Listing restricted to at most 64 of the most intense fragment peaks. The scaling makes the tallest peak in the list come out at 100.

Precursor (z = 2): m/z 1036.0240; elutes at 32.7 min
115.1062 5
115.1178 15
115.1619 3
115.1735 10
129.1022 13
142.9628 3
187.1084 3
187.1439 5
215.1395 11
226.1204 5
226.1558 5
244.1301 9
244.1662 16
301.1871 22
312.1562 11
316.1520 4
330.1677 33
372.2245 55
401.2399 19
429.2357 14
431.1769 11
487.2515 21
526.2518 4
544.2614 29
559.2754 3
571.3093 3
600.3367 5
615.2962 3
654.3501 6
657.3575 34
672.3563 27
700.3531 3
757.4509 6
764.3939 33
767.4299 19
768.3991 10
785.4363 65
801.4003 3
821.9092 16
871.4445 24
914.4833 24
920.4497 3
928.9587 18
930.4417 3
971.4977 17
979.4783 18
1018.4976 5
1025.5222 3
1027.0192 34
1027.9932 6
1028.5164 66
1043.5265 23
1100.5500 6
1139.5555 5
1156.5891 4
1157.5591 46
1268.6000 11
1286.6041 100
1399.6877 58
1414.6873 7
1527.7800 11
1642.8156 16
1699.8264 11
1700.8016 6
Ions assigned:
y2	244.1662
y3	301.1871
y4	372.2245
y5	487.2515
y6	600.3367
y7	657.3575
y9	971.4977
y10	1028.5164
y11	1157.5591
y13	1399.6877
y13++	700.3531
y14	1527.7800
y14++	764.3939
y15	1642.8156
y15++	821.9092
y16++	871.4445
y17++	928.9587
y18++	979.4783
b2	215.1395
b3	330.1677
b4	429.2357
b5	544.2614
b6	672.3563
b7	785.4363
b8	914.4833
b9	1043.5265
b10	1100.5500
b12	1414.6873
b15	1699.8264
y1-H2O	129.1022
y2-H2O	226.1558
y11-H2O	1139.5555
y17-NH3++	920.4497
b3-H2O	312.1562
b5-H2O	526.2518
b6-H2O	654.3501
b7-H2O	767.4299
b9-H2O	1025.5222
a2	187.1439
a4	401.2399
a7	757.4509
precursor-H2O++	1027.0192
int AGP	226.1204
int DK	244.1301
int TDV	316.1520
int TDVD	431.1769
Sequences that fit:
1. ITDVDKIEEGWQGLDAGPK [near certain]
Chemical formula: C91H143N23O32
Error: +3.1 ppm
Intensity explained: 82%
Bond coverage: 16 of 18
Source protein: Phosphoglycerate kinase (pgk, F0RHC6)
Precursor neutral mass: 2070.033 Da

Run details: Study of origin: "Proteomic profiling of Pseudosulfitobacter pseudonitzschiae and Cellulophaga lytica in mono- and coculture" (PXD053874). Organisms in this study: Cellulophaga lytica and Pseudosulfitobacter pseudonitzschiae. Sample conditions: material: cells from agar colonies; medium: RMAR agar (1.2% agar). The peptides come from proteins digested with trypsin. Acquired on Orbitrap Exploris 480 with HCD.